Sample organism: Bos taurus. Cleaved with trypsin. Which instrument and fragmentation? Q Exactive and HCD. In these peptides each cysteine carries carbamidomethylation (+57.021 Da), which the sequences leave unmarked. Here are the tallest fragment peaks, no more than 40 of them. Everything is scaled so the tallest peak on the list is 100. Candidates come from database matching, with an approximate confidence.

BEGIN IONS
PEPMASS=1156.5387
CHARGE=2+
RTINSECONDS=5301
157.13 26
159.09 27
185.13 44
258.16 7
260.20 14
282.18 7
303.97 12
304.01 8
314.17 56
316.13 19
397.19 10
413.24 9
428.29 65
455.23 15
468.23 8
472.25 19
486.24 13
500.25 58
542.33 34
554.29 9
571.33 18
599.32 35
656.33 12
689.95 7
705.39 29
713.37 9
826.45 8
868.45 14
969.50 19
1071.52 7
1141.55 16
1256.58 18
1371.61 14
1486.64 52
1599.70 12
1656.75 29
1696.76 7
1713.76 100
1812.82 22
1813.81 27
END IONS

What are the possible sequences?
- ALEWVGGIDN(deam)DGDTYYNPALK, 0.99

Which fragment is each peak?
a(2) (157.13), W immonium (159.09), b(2) (185.13), y(2) (260.20), internal PAL (282.18), b(3) (314.17), internal EW (316.13), y(4) (428.29), a(4) (472.25), b(4) (500.25), y(5) (542.33), a(5) (571.33), b(5) (599.32), b(6) (656.33), y(6) (705.39), b(7) (713.37), b(8) (826.45), y(7) (868.45), y(8) (969.50), y(10) (1141.55), y(11) (1256.58), y(12) (1371.61), y(13) (1486.64), y(15) (1656.75), y(16) (1713.76), y(17) (1812.82), y(17) iso1 (1813.81)

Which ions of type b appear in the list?
b2, b3, b4, b5, b6, b7 and b8.

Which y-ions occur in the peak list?
y2, y4, y5, y6, y7, y8, y10, y11, y12, y13, y15, y16 and y17.

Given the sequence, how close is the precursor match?
The theoretical m/z is 1156.5395, which gives an error of -0.7 ppm.